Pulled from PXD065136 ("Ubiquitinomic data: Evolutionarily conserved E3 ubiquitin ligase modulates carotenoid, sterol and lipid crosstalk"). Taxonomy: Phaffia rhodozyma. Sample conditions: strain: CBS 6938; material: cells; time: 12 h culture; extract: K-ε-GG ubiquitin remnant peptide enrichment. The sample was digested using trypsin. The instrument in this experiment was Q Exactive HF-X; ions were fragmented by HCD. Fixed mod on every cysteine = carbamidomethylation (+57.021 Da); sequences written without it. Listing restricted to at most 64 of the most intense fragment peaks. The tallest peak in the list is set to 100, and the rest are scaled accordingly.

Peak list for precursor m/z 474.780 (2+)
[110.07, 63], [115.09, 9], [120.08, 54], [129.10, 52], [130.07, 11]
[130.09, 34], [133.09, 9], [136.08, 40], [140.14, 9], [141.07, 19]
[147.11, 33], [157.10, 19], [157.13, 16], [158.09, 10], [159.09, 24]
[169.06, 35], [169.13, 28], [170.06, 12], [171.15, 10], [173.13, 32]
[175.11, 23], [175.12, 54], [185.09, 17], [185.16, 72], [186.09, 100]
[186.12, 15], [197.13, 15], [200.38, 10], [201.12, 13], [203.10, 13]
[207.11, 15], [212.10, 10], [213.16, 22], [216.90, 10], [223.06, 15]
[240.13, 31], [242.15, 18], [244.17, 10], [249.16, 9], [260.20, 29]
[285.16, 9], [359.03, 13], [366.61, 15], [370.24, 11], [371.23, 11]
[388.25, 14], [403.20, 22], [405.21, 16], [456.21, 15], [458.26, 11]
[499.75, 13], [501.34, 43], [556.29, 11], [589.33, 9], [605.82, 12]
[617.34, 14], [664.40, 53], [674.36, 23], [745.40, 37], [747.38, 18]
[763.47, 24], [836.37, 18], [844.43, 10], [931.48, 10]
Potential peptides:
1) ANVYLQLK	99%
Elemental formula: C44H73N11O12
Calculated mass: 947.5440 Da
Intensity explained: 35%
Protein match: cysteine--tRNA ligase (A0A0F7SK23)
Taxon: Phaffia rhodozyma
Precursor neutral mass: 947.545 Da
Residues whose order the peaks leave open: A1-N2
Peak labels: {"y1": 147.11, "y2": 260.20, "y3": 388.25, "y4": 501.34, "y5": 664.40, "y6": 763.47, "b2": 186.09, "b3": 285.16, "y1-H2O": 129.10, "y1-NH3": 130.09, "y3-H2O": 370.24, "y3-NH3": 371.23, "b2-NH3": 169.06, "a2": 158.09, "internal YLQ": 405.21, "imm. Y": 136.08}